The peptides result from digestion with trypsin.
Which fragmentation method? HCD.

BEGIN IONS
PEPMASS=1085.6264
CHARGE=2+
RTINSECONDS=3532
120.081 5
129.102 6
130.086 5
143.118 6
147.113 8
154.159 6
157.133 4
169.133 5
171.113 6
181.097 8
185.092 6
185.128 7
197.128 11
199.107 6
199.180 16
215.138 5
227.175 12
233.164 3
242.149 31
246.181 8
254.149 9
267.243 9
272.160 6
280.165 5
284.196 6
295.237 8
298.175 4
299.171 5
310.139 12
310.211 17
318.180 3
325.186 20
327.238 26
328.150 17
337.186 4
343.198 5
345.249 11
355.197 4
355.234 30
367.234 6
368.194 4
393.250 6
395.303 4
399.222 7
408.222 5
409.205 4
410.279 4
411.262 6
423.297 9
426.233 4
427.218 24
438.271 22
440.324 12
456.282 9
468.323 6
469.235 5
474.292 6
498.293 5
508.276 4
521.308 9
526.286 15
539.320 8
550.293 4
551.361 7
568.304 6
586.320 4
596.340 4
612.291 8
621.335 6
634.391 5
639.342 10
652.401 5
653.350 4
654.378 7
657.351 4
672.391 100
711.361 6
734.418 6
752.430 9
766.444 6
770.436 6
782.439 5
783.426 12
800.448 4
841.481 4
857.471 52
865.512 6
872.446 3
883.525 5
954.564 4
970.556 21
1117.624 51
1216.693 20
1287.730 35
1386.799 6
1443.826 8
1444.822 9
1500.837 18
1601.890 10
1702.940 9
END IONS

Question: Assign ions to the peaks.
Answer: imm. F at 120.08, y1-H2O at 129.10, y1-NH3 at 130.09, internal GL-CO at 143.12, y1 at 147.11, internal LA-CO at 157.13, internal GL at 171.11, internal PT-H2O at 181.10, internal LA at 185.13, internal LT-H2O at 197.13, internal PT at 199.11, a2 at 199.18, internal LT at 215.14, b2 at 227.18, internal LAG at 242.15, y2 at 246.18, internal GLT-H2O at 254.15, internal GLT at 272.16, internal IGQ at 299.17, internal PTE-H2O at 310.14, internal AVF at 318.18, y3-H2O at 327.24, internal PTE at 328.15, internal AGLT at 343.20, y3 at 345.25, b4 at 355.23, internal PTEV at 427.22, a5 at 440.32, y4-H2O at 456.28, b5 at 468.32, y4 at 474.29, internal PTEVV at 526.29, b7-H2O at 652.40, y6-H2O at 654.38, y6 at 672.39, b9-H2O at 766.44, y7-H2O at 782.44, y7-NH3 at 783.43, y7 at 800.45, y8 at 857.47, b10-H2O at 865.51, b10 at 883.53, b11 at 954.56, y9 at 970.56, y10 at 1117.62, y11 at 1216.69, y12 at 1287.73, y13 at 1386.80, y14 at 1443.83, y14 13C at 1444.82, y15 at 1500.84, y16 at 1601.89, y17 at 1702.94

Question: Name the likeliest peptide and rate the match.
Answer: ILAGLTTGGVAVFIGQPTEVVK
ID confidence: 0.99